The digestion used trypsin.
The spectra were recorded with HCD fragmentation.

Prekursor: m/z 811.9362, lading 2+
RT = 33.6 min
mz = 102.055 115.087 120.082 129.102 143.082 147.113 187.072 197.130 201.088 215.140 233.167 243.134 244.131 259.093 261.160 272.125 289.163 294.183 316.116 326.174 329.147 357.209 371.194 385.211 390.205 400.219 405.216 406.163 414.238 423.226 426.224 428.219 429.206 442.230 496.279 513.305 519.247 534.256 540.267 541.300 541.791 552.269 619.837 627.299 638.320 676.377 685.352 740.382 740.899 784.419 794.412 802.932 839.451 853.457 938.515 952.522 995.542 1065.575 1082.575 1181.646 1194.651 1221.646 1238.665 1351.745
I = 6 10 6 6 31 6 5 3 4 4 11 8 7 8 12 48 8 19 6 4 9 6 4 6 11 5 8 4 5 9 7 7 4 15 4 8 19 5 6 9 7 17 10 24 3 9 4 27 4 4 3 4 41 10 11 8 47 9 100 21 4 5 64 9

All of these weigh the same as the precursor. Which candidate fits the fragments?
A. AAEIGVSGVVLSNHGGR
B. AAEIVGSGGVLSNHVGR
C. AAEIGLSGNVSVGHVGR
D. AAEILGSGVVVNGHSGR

The answer is A, AAEIGVSGVVLSNHGGR. b and y ions matched: 23 for A, 14 for B, 10 for C and 9 for D.

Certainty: 0.99
Peak annotations: immonium E 102.055, a2+ 115.087, b2+ 143.082, internal AE 201.088, internal EI-CO 215.140, internal EI 243.134, a3+ 244.131, b3+ 272.125, y3+ 289.163, internal AEIG 371.194, b4+ 385.211, a5+ 414.238, y4+ 426.224, b5+ 442.230, a6+ 513.305, y5+ 540.267, b6+ 541.300, y11++ 541.791, y13++ 619.837, y6+ 627.299, y14++ 676.377, b8+ 685.352, y7+ 740.382, y15++ 740.899, b9+ 784.419, prec-H2O++ 802.932, y8+ 839.451, y9+ 938.515, y10+ 995.542, y11+ 1082.575, y12+ 1181.646, y13-NH3+ 1221.646, y13+ 1238.665, y14+ 1351.745
Another precursor seems to contribute: GEELEIVGHNSTPLK, charge 2, m/z 811.93; its peaks: y1+ 147.113, b2+ 187.072, b3+ 316.116, y8+ 853.457, y9+ 952.522, y11+ 1194.651